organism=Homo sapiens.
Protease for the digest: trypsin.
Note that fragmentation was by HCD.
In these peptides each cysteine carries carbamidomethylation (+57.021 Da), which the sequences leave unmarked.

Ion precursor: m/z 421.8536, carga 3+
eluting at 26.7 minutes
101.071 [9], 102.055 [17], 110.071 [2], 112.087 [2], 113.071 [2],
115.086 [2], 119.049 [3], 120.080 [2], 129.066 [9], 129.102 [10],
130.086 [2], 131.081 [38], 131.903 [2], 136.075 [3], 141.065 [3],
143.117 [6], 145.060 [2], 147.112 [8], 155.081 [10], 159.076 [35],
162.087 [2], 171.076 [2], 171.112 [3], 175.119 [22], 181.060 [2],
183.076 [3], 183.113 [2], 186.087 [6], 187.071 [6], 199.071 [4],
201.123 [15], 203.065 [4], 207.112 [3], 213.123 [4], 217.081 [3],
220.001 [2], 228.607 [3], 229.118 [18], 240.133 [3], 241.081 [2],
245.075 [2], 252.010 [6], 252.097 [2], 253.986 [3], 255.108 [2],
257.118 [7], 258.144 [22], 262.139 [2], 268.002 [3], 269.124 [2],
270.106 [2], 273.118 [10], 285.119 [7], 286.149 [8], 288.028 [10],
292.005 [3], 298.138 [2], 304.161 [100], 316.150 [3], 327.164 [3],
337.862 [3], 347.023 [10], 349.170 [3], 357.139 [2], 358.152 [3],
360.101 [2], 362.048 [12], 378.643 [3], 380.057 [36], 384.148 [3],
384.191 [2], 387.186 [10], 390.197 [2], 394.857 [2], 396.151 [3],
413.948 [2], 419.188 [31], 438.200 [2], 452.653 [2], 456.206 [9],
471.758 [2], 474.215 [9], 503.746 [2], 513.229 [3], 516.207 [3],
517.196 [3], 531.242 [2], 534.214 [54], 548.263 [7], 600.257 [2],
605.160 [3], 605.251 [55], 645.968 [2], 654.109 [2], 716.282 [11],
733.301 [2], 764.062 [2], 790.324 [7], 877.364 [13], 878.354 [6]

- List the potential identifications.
  1) SAVESGQADDER | 99%

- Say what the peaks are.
    101.071 immonium Q
  102.055 immonium E
  112.087 immonium R-17
  131.081 a2
  141.065 b2-18
  143.117 AV-28 internal
  145.060 SG internal
  159.076 b2
  171.112 AV internal
  175.119 y1
  186.087 GQ internal
  187.071 AD internal
  199.071 ES-18 internal
  201.123 VE-28 internal
  217.081 ES internal
  229.118 VE internal
  240.133 b3-18
  245.075 DE internal
  255.108 SGQ-18 internal
  258.144 b3
  273.118 SGQ internal
  286.149 y2-18
  298.138 VES-18 internal
  304.161 y2
  316.150 VES internal
  358.152 y6-18(2+)
  360.101 DDE internal
  387.186 b4
  419.188 y3
  456.206 b5-18
  474.215 b5
  513.229 b6-18
  516.207 y4-18
  531.242 b6
  534.214 y4
  605.251 y5
  716.282 y6-17
  790.324 y7
  877.364 y8

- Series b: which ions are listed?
  b2, b3, b4, b5 and b6.